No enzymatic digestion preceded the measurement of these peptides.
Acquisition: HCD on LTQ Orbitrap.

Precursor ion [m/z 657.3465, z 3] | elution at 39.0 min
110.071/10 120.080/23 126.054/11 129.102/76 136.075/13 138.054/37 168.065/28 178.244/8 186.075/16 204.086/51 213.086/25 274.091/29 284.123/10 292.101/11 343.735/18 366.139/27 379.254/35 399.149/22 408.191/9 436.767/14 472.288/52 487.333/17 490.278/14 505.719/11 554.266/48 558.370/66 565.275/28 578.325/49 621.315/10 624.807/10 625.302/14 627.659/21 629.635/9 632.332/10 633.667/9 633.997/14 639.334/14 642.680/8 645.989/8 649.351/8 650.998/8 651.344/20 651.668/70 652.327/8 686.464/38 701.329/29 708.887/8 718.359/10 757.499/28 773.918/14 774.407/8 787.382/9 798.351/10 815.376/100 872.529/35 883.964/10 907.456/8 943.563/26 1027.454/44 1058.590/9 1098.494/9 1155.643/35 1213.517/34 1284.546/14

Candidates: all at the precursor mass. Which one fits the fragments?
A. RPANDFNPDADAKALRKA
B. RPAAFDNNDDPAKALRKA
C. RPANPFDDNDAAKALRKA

A = RPANDFNPDADAKALRKA. Matches among the b and y ions: 23 for A, 9 for B and 12 for C.

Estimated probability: 0.99
Interpreted peaks: [(120.080, "F immonium"), (213.086, "internal PD"), (284.123, "internal PDA"), (343.735, "y6(2+)"), (379.254, "y7(2+)"), (399.149, "internal PDAD"), (408.191, "b7(2+)"), (436.767, "y8(2+)"), (472.288, "y9(2+)"), (487.333, "y4"), (505.719, "b9-NH3(2+)"), (554.266, "b5"), (558.370, "y5"), (578.325, "y11(2+)"), (651.344, "precursor-H2O(3+)"), (651.668, "precursor-NH3(3+)"), (686.464, "y6"), (701.329, "b6"), (708.887, "y13(2+)"), (757.499, "y7"), (787.382, "a7"), (798.351, "b7-NH3"), (815.376, "b7"), (872.529, "y8"), (907.456, "y17(2+)"), (943.563, "y9"), (1027.454, "b9"), (1058.590, "y10"), (1098.494, "b10"), (1155.643, "y11"), (1213.517, "b11"), (1284.546, "b12")]